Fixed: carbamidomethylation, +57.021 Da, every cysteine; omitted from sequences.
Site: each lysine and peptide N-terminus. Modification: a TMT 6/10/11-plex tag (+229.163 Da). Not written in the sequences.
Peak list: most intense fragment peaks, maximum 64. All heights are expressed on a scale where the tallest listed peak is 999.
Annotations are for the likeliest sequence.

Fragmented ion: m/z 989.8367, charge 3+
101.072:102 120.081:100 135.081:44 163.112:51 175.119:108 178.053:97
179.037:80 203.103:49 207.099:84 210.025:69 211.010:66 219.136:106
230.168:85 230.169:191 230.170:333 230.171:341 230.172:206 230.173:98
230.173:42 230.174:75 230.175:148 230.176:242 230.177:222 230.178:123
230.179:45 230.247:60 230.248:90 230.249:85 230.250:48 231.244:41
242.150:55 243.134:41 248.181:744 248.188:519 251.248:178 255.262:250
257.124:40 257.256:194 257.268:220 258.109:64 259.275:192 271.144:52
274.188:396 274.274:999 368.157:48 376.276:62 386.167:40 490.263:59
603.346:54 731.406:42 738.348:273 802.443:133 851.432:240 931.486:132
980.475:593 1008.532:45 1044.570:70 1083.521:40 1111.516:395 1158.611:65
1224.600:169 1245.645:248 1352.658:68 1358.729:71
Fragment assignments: 175.12 -> y1+ +R | 274.19 -> y2+ +V | 490.26 -> y4+ +TD | 603.35 -> y5+ +I | 731.41 -> y6+ +Q | 802.44 -> y7+ +A | 931.49 -> y8+ +E | 1044.57 -> y9+ +L | 1158.61 -> y10+ +N | 1245.65 -> y11+ +S | 1358.73 -> y12+ +I | 738.35 -> b4+ | 851.43 -> b5+ +L | 980.48 -> b6+ +Q[Deamidated] | 1111.52 -> b7+ +M | 1224.60 -> b8+ +I | 1352.66 -> b9+ +Q | 1083.52 -> a7+ | 368.16 -> int QEQ-H2O | 386.17 -> int QEQ | 101.07 -> imm(Q) | 230.17 -> cleaved tag
Peptide: YCGQLQ[Deamidated]MIQEQISNLEAQITDVR - 0.99
Theoretical neutral mass: 2966.4680 Da | Precursor error: +6.8 ppm | Matched intensity: 36% | Observed mass: 2966.488 Da

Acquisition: The sample is from Spondylus gaederopus. Recorded for this sample: material: shell powder; extract: intracrystalline proteins, acid-soluble and acid-insoluble matrix combined; treatment: artificial ageing by heating at 110 °C; tmt channels: heating times 0, 1, 2, 4, 8, 16, 24, 48, 96, 240 h plus blank. Cleaved with trypsin. Acquired on Q Exactive HF.